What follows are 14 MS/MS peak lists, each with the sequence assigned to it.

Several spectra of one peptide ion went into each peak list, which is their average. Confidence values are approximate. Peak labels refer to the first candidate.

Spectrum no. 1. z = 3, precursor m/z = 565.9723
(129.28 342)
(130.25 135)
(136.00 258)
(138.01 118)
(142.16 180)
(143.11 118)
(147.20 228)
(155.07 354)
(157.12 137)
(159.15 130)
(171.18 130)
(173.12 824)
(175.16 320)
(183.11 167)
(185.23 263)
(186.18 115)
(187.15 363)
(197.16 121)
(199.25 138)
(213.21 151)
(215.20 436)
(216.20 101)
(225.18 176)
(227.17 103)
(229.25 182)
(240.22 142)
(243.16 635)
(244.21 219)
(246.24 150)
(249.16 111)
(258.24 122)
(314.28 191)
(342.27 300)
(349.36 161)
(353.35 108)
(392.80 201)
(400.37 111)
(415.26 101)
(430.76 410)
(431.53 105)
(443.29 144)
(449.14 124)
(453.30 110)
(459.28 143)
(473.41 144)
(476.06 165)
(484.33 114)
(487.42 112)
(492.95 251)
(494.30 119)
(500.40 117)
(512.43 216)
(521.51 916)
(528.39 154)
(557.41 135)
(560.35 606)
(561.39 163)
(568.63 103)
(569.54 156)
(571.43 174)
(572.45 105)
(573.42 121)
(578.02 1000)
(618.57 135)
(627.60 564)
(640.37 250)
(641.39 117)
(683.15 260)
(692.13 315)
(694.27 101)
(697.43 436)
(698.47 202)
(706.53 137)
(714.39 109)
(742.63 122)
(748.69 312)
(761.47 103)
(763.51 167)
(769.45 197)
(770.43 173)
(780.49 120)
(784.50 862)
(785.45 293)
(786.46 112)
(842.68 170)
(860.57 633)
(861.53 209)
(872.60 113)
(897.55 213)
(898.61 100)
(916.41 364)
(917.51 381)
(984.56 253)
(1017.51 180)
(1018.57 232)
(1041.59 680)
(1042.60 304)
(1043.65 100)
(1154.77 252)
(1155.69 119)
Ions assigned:
175.16 y1 +R
246.24 y2 +A
473.41 y4 +NL
560.35 y5 +S
697.43 y6 +H
349.36 y6++
784.50 y7 +S
897.55 y8 +L
984.56 y9 +S
492.95 y9++
1041.59 y10 +G
521.51 y10++
1154.77 y11 +L
578.02 y11++
627.60 y12++ +V
692.13 y13++ +E
748.69 y14++ +L
314.28 b3 +AEL
443.29 b4 +E
400.37 b8++
500.40 b10++ +LS
761.47 b15++
157.12 y1-H2O
183.11 b2-H2O
173.12 a2
415.26 a4
561.39 y5 isotope
698.47 y6 isotope
785.45 y7 isotope
898.61 y8 isotope
1042.60 y10 isotope
1155.69 y11 isotope
Rank 1: AELEVLGSLSHSNLAR (confidence 0.99)
Monoisotopic mass: 1694.8951 Da
Order not fixed by the main ion series: A1-E2, N13-L14

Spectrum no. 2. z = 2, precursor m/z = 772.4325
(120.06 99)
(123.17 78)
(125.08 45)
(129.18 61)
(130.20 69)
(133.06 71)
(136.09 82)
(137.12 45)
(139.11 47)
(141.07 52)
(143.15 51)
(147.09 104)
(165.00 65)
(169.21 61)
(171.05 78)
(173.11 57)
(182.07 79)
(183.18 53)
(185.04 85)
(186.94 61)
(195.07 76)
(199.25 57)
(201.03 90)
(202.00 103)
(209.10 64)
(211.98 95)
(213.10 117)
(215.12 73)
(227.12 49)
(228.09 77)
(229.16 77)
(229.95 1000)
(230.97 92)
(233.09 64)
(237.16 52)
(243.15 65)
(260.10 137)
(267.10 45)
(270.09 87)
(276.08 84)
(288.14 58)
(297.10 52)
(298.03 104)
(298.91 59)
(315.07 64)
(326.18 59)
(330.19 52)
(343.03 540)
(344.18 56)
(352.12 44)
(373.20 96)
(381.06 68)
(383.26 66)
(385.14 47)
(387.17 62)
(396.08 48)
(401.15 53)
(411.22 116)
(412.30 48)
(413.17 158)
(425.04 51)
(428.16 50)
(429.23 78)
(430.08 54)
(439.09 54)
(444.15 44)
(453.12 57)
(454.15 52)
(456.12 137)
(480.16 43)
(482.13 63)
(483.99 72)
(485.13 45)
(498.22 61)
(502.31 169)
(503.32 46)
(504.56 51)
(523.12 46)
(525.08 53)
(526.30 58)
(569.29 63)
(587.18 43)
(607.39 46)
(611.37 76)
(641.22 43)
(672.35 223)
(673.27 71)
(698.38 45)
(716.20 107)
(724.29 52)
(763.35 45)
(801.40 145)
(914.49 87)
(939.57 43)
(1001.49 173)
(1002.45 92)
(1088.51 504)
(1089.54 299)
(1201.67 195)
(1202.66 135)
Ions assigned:
147.09 y1 +K
260.10 y2 +L
373.20 y3 +I
502.31 y4 +E
672.35 y6 +GI
801.40 y7 +E
914.49 y8 +L
1001.49 y9 +S
1088.51 y10 +S
1201.67 y11 +L
229.95 b2 +DN
343.03 b3 +L
456.12 b4 +L
243.15 y2-NH3
211.98 b2-H2O
213.10 b2-NH3
439.09 b4-NH3
202.00 a2
315.07 a3
428.16 a4
503.32 y4 isotope
673.27 y6 isotope
1002.45 y9 isotope
1089.54 y10 isotope
1202.66 y11 isotope
Rank 1: DNLLSSLEGIEILK (confidence 0.99)
Monoisotopic mass: 1542.8505 Da
Order not fixed by the main ion series: D1-N2, G9-I10

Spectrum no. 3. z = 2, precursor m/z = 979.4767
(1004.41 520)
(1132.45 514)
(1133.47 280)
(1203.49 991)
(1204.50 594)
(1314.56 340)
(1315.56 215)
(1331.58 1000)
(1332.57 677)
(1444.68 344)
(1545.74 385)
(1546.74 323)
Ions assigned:
1004.41 y8
1132.45 y9 +Q
1203.49 y10 +A
1331.58 y11 +Q
1444.68 y12 +I
1545.74 y13 +T
1133.47 y9 isotope
1204.50 y10 isotope
1332.57 y11 isotope
1546.74 y13 isotope
Rank 1: EPSVTIQAQNQESLEER (confidence 0.90)
Monoisotopic mass: 1956.9389 Da
Order not fixed by the main ion series: E1-V4, N10-R17

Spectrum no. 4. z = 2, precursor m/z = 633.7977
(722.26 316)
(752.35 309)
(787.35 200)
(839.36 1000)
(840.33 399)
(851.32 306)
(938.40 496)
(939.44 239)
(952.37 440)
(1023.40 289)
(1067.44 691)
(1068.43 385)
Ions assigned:
722.26 y6
851.32 y7 +E
952.37 y8 +T
1023.40 y9 +A
Rank 1: ATAATEEVEAM(+15.99)K (confidence 0.90)
Monoisotopic mass: 1265.5809 Da
Order not fixed by the main ion series: A1-A3, E7-K12

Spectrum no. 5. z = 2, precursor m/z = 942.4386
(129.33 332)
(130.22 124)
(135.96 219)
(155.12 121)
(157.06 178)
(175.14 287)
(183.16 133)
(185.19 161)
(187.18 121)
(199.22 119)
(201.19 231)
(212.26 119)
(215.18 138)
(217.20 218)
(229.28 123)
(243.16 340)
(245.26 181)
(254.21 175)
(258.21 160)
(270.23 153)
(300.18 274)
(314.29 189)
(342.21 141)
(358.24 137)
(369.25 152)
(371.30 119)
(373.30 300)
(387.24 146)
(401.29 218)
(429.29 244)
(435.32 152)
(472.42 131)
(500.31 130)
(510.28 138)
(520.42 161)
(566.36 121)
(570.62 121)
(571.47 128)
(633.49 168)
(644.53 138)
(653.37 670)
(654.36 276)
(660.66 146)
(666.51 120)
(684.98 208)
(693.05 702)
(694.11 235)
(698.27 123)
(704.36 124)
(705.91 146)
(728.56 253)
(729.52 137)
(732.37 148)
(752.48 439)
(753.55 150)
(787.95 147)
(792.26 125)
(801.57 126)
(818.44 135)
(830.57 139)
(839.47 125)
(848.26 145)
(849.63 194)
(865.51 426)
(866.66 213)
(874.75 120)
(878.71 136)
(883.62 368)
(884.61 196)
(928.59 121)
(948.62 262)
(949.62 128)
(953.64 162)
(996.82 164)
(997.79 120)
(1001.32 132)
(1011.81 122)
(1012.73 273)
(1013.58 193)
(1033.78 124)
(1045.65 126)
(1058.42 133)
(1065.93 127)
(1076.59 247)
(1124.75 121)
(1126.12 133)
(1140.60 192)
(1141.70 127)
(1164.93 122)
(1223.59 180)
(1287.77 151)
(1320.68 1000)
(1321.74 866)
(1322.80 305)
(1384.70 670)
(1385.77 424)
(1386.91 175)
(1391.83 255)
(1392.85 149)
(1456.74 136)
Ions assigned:
175.14 y1 +R
435.32 y3 +ME
566.36 y4 +M
653.37 y5 +S
752.48 y6 +V
865.51 y7 +L
1140.60 y9 +QM(+15.99)
1287.77 y10 +F
644.53 y10++
1384.70 y11 +P
693.05 y11++
728.56 y12++ +A
849.63 y14++ +LE
187.18 b2 +AD
300.18 b3 +L
429.29 b4 +E
500.31 b5 +A
401.29 a4
654.36 y5 isotope
753.55 y6 isotope
866.66 y7 isotope
1141.70 y9 isotope
1385.77 y11 isotope
Rank 1: ADLEAPFQM(+15.99)LVSMMER (confidence 0.99)
Monoisotopic mass: 1882.8627 Da
Order not fixed by the main ion series: A1-D2, Q8-M9, M14-E15

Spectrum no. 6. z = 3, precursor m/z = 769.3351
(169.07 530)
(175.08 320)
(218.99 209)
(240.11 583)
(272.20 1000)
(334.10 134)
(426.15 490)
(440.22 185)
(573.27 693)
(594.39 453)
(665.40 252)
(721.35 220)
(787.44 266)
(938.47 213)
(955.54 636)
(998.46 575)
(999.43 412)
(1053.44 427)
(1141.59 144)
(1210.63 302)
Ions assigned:
175.08 y1 +R
272.20 y2 +P
1053.44 y9
169.07 b2 +AP
240.11 b3 +A
426.15 b5 +AD
594.39 b7 +PA
665.40 b8 +A
787.44 y7-H3PO4
938.47 y8-H2O
955.54 y9-H3PO4
1210.63 y12-H3PO4
998.46 b11 or y19++
Rank 1: APAADPAAM(+15.99)ADPASPANGQFS(+79.97)PR (confidence 0.90)
Monoisotopic mass: 2304.9835 Da
Order not fixed by the main ion series: A1-P2, A4-D5, P6-A7, M9-S14, P15-S21

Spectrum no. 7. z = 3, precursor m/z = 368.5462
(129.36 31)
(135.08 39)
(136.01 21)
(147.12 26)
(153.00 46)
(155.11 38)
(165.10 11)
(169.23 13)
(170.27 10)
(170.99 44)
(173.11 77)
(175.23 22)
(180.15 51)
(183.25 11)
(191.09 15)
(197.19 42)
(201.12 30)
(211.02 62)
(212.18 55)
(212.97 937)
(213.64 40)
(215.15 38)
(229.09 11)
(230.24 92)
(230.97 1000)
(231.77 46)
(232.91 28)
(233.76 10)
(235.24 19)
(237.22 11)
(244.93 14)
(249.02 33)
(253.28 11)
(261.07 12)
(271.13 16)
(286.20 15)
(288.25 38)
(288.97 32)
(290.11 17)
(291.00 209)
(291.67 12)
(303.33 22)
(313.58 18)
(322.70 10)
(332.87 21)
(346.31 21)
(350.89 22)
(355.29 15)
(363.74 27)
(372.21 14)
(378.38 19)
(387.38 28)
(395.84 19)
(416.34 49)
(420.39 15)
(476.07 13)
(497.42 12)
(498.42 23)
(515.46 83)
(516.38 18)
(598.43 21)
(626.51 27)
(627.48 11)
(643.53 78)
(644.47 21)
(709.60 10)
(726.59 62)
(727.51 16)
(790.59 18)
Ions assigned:
147.12 y1 +K
303.33 y2 +R
416.34 y3 +L
515.46 y4 +V
643.53 y5 +Q
201.12 b2 +AE
230.97 b4++ +IM(+15.99)
173.11 a2
516.38 y4 isotope
644.47 y5 isotope
Rank 1: AEIM(+15.99)QVLRK (confidence 0.90)
Monoisotopic mass: 1102.6169 Da
Order not fixed by the main ion series: A1-E2, I3-M4

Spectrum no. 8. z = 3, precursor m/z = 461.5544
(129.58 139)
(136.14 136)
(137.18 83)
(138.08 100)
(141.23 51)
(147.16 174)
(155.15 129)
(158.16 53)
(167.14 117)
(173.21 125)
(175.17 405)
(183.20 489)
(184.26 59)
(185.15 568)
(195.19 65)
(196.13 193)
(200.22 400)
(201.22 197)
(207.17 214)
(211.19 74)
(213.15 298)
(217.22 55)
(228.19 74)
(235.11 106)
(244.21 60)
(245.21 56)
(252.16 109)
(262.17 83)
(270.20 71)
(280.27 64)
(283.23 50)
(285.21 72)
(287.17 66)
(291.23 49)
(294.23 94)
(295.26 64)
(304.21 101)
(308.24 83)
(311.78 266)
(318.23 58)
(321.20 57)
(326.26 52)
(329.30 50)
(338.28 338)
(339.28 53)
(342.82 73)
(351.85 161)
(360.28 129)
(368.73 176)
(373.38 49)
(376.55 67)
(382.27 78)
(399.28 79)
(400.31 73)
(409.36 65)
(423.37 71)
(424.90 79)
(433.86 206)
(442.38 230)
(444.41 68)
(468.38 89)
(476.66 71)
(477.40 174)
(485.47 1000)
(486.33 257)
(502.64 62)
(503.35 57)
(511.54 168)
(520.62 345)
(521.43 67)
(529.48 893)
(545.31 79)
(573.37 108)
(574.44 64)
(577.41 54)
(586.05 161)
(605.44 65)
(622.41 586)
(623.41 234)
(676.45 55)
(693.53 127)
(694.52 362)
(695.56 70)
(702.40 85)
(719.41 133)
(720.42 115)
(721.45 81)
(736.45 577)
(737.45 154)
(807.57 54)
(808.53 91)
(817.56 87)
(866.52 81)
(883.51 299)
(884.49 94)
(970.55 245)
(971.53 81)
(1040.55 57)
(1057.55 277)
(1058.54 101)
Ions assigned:
175.17 y1 +R
338.28 y2 +Y
485.47 y3 +F
622.41 y4 +H
311.78 y4++
736.45 y5 +N
368.73 y5++
883.51 y6 +F
442.38 y6++
970.55 y7 +S
1057.55 y8 +S
529.48 y8++
586.05 y9++ +I
213.15 b2 +DP
326.26 b3 +I
158.16 y1-NH3
321.20 y2-NH3
719.41 y5-NH3
866.52 y6-NH3
1040.55 y8-NH3
195.19 b2-H2O
308.24 b3-H2O
185.15 a2
136.14 immonium Y
486.33 y3 isotope
623.41 y4 isotope
737.45 y5 isotope
884.49 y6 isotope
971.53 y7 isotope
1058.54 y8 isotope
Rank 1: DPISSFNHFYR (confidence 0.99)
Monoisotopic mass: 1381.6415 Da
Order not fixed by the main ion series: D1-P2

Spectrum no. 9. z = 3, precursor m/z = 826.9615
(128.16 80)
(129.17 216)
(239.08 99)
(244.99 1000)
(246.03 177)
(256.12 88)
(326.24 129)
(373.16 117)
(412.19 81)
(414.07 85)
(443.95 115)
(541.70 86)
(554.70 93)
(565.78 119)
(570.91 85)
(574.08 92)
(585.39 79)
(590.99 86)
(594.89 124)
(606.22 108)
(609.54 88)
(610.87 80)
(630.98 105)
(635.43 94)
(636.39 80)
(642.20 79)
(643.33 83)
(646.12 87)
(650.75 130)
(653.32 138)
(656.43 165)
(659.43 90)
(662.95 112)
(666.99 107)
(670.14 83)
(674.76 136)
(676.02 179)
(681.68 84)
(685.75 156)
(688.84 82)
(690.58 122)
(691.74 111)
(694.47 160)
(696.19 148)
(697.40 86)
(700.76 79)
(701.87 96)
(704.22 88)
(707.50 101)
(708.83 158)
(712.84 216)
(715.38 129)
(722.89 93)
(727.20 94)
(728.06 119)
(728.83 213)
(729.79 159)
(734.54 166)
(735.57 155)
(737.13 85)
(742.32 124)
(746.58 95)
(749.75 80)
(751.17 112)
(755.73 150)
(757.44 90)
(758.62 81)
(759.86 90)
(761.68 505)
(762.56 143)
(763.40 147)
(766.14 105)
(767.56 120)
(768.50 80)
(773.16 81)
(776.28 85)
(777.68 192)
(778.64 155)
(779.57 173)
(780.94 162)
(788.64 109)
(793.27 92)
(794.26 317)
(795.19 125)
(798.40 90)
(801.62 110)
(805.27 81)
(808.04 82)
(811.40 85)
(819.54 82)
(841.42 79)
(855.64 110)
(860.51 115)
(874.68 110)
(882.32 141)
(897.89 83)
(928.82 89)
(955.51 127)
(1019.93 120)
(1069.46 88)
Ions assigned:
606.22 y5
244.99 b4++
707.50 b12++
Rank 1: EEDDDDESAN(+0.98)EYTDDEDASWK (confidence 0.90)
Monoisotopic mass: 2477.8626 Da
Order not fixed by the main ion series: E1-D4, D5-Y12, T13-E16, D17-K21

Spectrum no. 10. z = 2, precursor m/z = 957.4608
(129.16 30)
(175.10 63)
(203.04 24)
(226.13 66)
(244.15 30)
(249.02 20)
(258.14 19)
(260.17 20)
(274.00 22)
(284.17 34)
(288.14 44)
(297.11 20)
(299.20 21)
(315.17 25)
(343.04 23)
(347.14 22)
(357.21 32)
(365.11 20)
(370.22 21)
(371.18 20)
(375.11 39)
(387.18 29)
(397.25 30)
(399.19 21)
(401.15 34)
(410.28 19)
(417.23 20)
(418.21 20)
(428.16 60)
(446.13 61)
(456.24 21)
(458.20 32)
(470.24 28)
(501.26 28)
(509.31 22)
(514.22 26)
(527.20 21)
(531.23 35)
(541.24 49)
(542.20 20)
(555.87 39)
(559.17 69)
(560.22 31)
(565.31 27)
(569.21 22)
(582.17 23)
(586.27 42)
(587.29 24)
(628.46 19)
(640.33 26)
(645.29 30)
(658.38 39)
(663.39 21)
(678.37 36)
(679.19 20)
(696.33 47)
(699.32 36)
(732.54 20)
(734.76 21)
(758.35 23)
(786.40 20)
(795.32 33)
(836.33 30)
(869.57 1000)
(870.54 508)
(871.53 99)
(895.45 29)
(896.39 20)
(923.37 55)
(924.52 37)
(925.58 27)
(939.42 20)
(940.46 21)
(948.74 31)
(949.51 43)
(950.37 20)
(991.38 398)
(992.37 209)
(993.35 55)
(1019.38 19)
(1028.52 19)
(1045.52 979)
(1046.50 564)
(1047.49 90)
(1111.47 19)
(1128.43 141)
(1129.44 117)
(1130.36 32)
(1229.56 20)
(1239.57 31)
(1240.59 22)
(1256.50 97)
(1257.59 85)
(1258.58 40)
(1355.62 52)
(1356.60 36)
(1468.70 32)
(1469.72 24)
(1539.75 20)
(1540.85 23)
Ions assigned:
175.10 y1 +R
582.17 y4 +C(+57.02)SC(+57.02)
696.33 y5 +N
795.32 y6 +V
991.38 y8 +PV
1128.43 y9 +H
1256.50 y10 +Q
1355.62 y11 +V
1468.70 y12 +L
734.76 y12++
1539.75 y13 +A
244.15 b3 +ATA
375.11 b4 +M
446.13 b5 +A
559.17 b6 +L
658.38 b7 +V
786.40 b8 +Q
923.37 b9 +H
1239.57 y10-NH3
226.13 b3-H2O
357.21 b4-H2O
428.16 b5-H2O
541.24 b6-H2O
640.33 b7-H2O
347.14 a4
531.23 a6
758.35 a8
895.45 a9
542.20 b6-H2O isotope
560.22 b6 isotope
924.52 b9 isotope
992.37 y8 isotope
1129.44 y9 isotope
1240.59 y10-NH3 isotope
1257.59 y10 isotope
1356.60 y11 isotope
1469.72 y12 isotope
1540.85 y13 isotope
Rank 1: ATAMALVQHPVVNC(+57.02)SC(+57.02)R (confidence 0.99)
Monoisotopic mass: 1912.9070 Da
Order not fixed by the main ion series: A1-A3, P10-V11, C14-C16

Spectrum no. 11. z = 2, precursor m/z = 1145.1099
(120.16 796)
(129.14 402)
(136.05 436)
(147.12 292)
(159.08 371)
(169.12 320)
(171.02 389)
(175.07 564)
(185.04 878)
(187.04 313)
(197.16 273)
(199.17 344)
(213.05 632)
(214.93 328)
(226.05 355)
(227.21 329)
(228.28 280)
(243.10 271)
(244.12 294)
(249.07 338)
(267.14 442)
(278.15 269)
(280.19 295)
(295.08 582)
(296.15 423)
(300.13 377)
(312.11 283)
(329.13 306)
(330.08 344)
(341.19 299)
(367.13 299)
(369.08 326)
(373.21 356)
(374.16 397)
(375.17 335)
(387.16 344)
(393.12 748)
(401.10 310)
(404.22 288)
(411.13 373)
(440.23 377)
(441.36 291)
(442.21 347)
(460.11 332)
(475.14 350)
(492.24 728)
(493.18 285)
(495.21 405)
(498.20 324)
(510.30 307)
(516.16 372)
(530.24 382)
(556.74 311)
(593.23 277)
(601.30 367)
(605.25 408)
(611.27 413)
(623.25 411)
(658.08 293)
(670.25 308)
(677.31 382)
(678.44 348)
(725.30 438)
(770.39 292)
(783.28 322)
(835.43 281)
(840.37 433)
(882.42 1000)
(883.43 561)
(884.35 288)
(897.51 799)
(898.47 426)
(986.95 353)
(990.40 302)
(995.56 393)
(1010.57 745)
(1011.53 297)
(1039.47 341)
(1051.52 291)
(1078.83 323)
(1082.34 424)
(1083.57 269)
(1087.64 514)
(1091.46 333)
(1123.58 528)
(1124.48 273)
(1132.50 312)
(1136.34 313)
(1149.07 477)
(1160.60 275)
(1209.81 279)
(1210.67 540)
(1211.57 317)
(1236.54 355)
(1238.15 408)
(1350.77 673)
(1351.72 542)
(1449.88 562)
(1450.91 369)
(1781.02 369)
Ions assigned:
175.07 y1 +R
530.24 y4 +EII
677.31 y5 +F
897.51 y7 +GY
1010.57 y8 +L
1123.58 y9 +L
1350.77 y11 +NL
1449.88 y12 +V
1087.64 y19++
213.05 b2 +DP
411.13 b4 +PT
510.30 b5 +V
611.27 b6 +T
725.30 b7 +N
492.24 b5-H2O
593.23 b6-H2O
185.04 a2
840.37 b8 or y6
1136.34 precursor-H2O++
120.16 immonium F
136.05 immonium Y
493.18 b5-H2O isotope
898.47 y7 isotope
1011.53 y8 isotope
1124.48 y9 isotope
1351.72 y11 isotope
1450.91 y12 isotope
Rank 1: DPPTVTNDVNLLLGYFEIIR (confidence 0.99)
Monoisotopic mass: 2288.2052 Da
Order not fixed by the main ion series: P3-T4, N10-L11, G14-Y15, E17-I19

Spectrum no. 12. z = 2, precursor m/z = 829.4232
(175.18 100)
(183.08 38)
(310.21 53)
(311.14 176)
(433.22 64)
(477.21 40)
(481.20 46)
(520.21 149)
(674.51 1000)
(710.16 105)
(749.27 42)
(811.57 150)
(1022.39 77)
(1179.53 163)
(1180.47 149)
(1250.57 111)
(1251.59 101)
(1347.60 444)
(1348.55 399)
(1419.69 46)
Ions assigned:
433.22 y5
520.21 y6 +S
1179.53 y13
1250.57 y14 +A
1347.60 y15 +P
674.51 y15++
710.16 y16++ +A
311.14 b4
749.27 y17-H2O++
1180.47 y13 isotope
1251.59 y14 isotope
1348.55 y15 isotope
Rank 1: AAPAPAASTASLESSAAGK (confidence 0.90)
Monoisotopic mass: 1656.8319 Da
Order not fixed by the main ion series: A1-P3, A7-E13, S15-K19

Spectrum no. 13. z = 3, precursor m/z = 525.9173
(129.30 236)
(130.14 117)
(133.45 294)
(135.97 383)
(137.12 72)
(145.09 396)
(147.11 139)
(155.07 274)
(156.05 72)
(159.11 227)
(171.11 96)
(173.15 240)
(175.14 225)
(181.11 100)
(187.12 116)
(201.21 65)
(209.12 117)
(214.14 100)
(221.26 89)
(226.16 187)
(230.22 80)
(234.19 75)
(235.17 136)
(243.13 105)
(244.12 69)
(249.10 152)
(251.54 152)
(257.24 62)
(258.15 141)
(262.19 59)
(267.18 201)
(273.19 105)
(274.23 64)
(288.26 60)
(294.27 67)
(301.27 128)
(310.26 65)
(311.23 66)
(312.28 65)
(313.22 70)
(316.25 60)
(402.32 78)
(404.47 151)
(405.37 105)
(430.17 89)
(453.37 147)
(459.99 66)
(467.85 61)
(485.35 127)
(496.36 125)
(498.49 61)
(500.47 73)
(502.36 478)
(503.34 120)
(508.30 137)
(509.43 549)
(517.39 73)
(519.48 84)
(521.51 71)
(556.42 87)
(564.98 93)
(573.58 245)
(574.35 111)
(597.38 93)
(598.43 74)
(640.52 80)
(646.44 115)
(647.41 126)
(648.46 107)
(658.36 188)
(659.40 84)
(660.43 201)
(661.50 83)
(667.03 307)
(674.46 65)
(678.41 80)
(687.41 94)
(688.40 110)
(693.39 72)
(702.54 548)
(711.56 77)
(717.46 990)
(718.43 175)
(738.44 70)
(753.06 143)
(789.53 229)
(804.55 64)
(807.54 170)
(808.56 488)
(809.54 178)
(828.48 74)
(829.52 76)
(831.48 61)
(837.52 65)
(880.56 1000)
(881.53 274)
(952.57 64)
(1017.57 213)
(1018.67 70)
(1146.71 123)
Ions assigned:
175.14 y1 +R
502.36 y4 +PMV
660.43 y6 +SA
717.46 y7 +G
880.56 y8 +Y
1017.57 y9 +H
509.43 y9++
1146.71 y10 +E
667.03 y11++ +W
702.54 y12++ +A
753.06 y13++ +T
173.15 b2 +AT
257.24 y2-NH3
485.35 y4-NH3
226.16 b3-H2O
678.41 b6-H2O
145.09 a2
402.32 a4
430.17 b7++ or b4
135.97 immonium Y
159.11 immonium W
503.34 y4 isotope
661.50 y6 isotope
718.43 y7 isotope
881.53 y8 isotope
1018.67 y9 isotope
Rank 1: ATAWEHYGSAPMVR (confidence 0.99)
Monoisotopic mass: 1574.7300 Da
Order not fixed by the main ion series: S9-A10, P11-V13

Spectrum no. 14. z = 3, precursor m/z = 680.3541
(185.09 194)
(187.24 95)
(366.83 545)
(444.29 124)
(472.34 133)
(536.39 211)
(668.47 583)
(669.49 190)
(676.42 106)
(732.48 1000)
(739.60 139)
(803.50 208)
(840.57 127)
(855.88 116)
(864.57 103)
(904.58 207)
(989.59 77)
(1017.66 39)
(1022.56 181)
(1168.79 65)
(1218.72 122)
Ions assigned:
536.39 y4
732.48 y6 +PV
366.83 y6++
803.50 y7 +A
904.58 y8 +T
1017.66 y9 +L
855.88 y16++
444.29 b4
864.57 b8
1022.56 b10 +GT
676.42 y13-H2O++
1218.72 b12-H2O
Rank 1: DNVDILHGGTLTAPVEM(+15.99)IK (confidence 0.90)
Monoisotopic mass: 2038.0405 Da
Order not fixed by the main ion series: D1-V3, I5-G8, G9-T10, P14-V15, E16-K19

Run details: The sample was sourced from Zea mays. Dissociation method: HCD. Fragments were measured at unit resolution, so match them within 0.5 m/z.